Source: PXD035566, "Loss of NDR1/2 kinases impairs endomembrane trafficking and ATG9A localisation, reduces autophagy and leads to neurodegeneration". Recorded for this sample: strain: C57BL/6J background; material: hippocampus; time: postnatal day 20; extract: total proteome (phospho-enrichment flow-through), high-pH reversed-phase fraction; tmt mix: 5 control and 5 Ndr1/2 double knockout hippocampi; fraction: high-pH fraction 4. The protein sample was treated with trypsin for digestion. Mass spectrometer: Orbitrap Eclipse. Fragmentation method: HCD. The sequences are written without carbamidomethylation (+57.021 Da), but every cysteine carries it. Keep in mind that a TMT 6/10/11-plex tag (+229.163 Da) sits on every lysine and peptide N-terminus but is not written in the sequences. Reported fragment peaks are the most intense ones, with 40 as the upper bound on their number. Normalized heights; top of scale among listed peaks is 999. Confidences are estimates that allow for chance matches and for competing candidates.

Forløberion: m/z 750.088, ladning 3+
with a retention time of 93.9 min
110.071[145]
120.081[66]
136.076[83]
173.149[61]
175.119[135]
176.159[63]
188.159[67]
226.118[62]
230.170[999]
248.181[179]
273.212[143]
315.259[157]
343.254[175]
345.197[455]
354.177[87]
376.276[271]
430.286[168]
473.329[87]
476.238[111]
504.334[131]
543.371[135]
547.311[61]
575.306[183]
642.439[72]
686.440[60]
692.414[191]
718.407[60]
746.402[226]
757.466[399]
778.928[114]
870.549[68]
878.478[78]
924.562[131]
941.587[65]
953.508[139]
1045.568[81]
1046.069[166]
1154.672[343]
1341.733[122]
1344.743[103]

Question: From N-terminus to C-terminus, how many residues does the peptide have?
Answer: Number of residues: 18.

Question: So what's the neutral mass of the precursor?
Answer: The calculation (m/z − 1.00728) × 3 returns 2247.242 Da.

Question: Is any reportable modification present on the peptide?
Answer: No modification to report.

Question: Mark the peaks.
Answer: y1+ at 376.28 | y3+ at 504.33 | y5+ at 692.41 | y7+ at 878.48 | y13++ at 746.40 | y17++ at 953.51 | b1+ at 343.25 | b2+ at 430.29 | b3+ at 543.37 | b4+ at 642.44 | b5+ at 757.47 | b6+ at 870.55 | b7+ at 941.59 | b13++ at 778.93 | a1+ at 315.26 | intact tag at 230.17

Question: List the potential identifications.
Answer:
#1 ISLVDLAGSERADSTGAK (99%)

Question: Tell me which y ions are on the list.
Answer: y1, y3, y5, y7, y13 and y17.